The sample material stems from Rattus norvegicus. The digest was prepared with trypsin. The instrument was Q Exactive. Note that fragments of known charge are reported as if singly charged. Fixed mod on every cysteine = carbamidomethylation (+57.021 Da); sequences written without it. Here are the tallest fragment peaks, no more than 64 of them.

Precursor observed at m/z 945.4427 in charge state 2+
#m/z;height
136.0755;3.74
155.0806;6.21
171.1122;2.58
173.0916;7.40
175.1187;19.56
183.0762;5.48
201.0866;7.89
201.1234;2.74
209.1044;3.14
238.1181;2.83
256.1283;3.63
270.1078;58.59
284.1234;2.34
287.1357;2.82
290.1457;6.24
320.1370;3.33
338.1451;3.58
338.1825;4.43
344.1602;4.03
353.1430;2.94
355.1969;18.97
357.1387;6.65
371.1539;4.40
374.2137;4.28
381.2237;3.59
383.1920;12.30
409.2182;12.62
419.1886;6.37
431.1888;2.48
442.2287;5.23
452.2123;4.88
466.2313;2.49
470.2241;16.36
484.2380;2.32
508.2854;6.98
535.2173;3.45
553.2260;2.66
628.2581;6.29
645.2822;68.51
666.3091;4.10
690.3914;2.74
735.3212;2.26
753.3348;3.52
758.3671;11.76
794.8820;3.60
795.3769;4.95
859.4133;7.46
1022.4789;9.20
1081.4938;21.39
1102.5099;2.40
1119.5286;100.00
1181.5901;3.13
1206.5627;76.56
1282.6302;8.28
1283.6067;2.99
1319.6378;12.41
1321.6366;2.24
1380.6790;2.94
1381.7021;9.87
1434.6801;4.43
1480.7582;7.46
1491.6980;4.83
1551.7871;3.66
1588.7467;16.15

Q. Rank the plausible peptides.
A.
1) EATPGDISPYTIPEEDR [99%]

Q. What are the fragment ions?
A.
136.0755: imm(Y)
155.0806: internal PG
173.0916: a2
175.1187: y1
183.0762: b2-H2O
201.0866: b2
201.1234: internal IS
238.1181: internal TPG-H2O
256.1283: internal TPG
270.1078: internal PGD
284.1234: b3-H2O
290.1457: y2
371.1539: internal TPGD
383.1920: internal PGDI
419.1886: y3
470.2241: internal PGDIS
553.2260: b6-H2O
628.2581: y5-NH3
645.2822: y5
666.3091: b7-H2O
753.3348: b8-H2O
758.3671: y6
794.8820: y14++
795.3769: y14++ isotope
859.4133: y7
1022.4789: y8
1102.5099: y9-NH3
1119.5286: y9
1206.5627: y10
1319.6378: y11
1434.6801: y12
1491.6980: y13
1588.7467: y14

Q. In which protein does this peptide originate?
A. Importin 7 (Predicted), isoform CRA_c (Ipo7, A6I801), residues 72 to 88; number of other genes with the same peptide: 1.